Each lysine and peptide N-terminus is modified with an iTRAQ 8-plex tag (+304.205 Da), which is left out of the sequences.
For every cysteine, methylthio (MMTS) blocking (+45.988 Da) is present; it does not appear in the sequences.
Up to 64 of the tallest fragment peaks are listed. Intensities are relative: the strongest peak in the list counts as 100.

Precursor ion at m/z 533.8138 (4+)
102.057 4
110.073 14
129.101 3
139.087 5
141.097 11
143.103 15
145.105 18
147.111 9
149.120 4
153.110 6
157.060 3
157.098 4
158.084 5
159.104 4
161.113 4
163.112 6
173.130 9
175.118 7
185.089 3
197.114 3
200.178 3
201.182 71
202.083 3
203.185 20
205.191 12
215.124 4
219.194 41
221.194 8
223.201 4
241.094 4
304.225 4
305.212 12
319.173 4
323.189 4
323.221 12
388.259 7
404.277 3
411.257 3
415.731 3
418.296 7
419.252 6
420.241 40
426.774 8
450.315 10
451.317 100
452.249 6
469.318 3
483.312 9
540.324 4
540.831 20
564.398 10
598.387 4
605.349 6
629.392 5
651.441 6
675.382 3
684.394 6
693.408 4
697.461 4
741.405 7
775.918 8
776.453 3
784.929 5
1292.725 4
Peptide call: DKLDETGNSLK
Probability correct: 99%
Other possibilities: none
Modifications: only the fixed ones
Mass error: +0.4 ppm
Explained intensity: 37%
Bond coverage: 9 of 10
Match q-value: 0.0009
Protein match: DNA topoisomerase 2-alpha (TOP2A, P11388)
Protein's organism: Homo sapiens
Precursor neutral mass: 2131.226 Da
Annotation:
451.317 → y1 +K
564.398 → y2 +L
651.441 → y3 +S
420.241 → b1 +D
426.774 → b2++ +K
483.312 → b3++ +L
540.831 → b4++ +D
605.349 → b5++ +E
684.394 → b7++ +TG
741.405 → b8++ +N
784.929 → b9++ +S
1292.725 → b6-H2O
675.382 → b7-H2O++
775.918 → b9-H2O++
305.212 → intact tag

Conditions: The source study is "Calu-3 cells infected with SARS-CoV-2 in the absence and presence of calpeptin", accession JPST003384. Organism of origin: Homo sapiens. Sample details: strain: Calu-3; material: cells. The protease used was trypsin. Analysis was carried out on TripleTOF 5600.